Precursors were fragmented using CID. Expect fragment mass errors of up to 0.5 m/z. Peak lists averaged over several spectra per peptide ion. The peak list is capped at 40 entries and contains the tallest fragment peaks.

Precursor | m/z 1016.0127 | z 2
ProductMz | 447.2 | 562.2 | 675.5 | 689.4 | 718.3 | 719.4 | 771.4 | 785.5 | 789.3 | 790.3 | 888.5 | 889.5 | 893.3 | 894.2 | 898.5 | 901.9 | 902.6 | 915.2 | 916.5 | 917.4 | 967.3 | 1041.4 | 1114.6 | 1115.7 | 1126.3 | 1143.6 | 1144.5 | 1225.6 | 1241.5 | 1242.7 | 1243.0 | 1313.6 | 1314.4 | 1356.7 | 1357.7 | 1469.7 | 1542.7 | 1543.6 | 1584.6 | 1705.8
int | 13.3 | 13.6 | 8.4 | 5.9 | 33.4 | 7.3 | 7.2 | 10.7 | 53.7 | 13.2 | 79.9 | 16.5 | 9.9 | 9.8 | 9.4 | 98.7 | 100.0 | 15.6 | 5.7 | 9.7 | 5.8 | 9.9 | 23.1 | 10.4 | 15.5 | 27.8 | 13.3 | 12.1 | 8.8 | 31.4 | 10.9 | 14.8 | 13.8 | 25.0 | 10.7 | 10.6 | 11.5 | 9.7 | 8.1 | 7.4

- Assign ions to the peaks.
  901.9 is y16++, 888.5 is y9, 789.3 is y8 or b6, 718.3 is y7, 1242.7 is y12, 1143.6 is b9, 1356.7 is y13, 1114.6 is y11, 1313.6 is b11, 1314.4 is b11 isotope, 562.2 is y5, 447.2 is y4, 1144.5 is b9 isotope, 1225.6 is b10-NH3 or y12-NH3, 1542.7 is y14, 1357.7 is y13 isotope, 1469.7 is b13, 1115.7 is y11 isotope, 1543.6 is y14 isotope, 917.4 is b7, 675.5 is b5, 1584.6 is b14, 1705.8 is y15, 719.4 is y7 isotope

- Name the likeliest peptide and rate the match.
  LDPYWNQLIVAGVDGENK
Probability: 0.99

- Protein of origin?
  Probable proteasome subunit beta type-7 (SPBC577.10, Q9USQ9), residues 138 to 155.

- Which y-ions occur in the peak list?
  y4, y5, y7, y9, y11, y12, y13, y14, y15 and y16.